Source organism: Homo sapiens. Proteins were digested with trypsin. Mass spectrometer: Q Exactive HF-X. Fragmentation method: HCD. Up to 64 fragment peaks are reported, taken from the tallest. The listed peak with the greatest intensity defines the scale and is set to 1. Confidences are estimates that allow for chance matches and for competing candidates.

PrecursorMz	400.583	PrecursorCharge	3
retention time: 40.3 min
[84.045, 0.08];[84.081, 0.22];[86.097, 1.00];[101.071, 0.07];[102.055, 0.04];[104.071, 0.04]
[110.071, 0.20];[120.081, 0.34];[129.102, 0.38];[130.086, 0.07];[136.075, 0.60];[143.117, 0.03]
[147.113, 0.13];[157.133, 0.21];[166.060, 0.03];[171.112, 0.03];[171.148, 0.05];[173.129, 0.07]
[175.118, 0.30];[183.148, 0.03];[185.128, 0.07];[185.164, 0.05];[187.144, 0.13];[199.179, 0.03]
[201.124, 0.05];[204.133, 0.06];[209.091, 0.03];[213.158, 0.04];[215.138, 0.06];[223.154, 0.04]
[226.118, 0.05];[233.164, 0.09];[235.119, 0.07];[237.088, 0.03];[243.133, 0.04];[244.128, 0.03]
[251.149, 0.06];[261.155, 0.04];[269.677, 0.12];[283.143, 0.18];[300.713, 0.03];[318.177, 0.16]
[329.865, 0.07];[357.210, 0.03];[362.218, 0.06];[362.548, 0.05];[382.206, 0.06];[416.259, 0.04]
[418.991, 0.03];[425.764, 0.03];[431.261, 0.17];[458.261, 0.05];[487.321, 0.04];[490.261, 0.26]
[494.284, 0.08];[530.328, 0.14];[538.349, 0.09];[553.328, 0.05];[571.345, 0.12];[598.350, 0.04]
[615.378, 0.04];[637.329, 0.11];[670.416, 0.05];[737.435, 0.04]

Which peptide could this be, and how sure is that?
KEVTIVVLGNK
Probability: 99%

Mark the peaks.
mz,ion
84.045,imm E-H2O
84.081,imm K-NH3
86.097,imm L/I
102.055,imm E
129.102,y1-H2O
130.086,y1-NH3
147.113,y1
244.128,y2-NH3
261.155,y2
318.177,y3
357.210,b3
431.261,y4
458.261,b4
530.328,y5
553.328,b5-H2O
571.345,b5
670.416,b6

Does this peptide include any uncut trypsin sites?
1 left uncut: after K1.

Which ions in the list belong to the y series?
y1, y2, y3, y4 and y5.